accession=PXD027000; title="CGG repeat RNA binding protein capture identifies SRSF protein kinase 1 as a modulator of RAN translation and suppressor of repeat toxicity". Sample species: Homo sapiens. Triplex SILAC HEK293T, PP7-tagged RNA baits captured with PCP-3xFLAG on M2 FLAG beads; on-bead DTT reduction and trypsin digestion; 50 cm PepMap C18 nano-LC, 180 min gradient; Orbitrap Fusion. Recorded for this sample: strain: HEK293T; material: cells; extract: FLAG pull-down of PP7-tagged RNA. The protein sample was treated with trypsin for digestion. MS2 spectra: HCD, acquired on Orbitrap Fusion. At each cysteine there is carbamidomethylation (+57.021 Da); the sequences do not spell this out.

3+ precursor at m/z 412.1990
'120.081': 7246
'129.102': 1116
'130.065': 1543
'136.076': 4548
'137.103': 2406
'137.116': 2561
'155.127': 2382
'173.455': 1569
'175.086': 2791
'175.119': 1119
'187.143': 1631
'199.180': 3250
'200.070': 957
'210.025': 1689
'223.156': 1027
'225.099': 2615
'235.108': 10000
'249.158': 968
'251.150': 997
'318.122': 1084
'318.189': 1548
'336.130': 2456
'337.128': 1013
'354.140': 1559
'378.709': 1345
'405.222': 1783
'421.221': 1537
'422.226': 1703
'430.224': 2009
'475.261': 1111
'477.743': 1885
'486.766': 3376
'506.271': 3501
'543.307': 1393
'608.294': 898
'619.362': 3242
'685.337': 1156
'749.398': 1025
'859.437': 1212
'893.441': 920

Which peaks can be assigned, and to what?
155.127: y(1) +K[Label:13C(6)15N(2)], 318.189: y(2) +Y, 405.222: y(3) +S, 506.271: y(4) +T, 378.709: y(6)^2 +HI, 422.226: y(7)^2 +S, 137.116: y(1)-18, 477.743: y(8)-18^2, 235.108: a(2), 223.156: int HI-28, 225.099: int SH, 251.150: int HI, 336.130: int ESH-18, 354.140: int ESH, 120.081: imm. F, 136.076: imm. Y

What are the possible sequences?
DFESHITSYK[Label:13C(6)15N(2)]
Confidence: 99%

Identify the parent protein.
Eukaryotic translation initiation factor 3 subunit C-like protein (EIF3CL, B5ME19), residues 151 to 160; the same sequence is also encoded elsewhere (other genes: 1).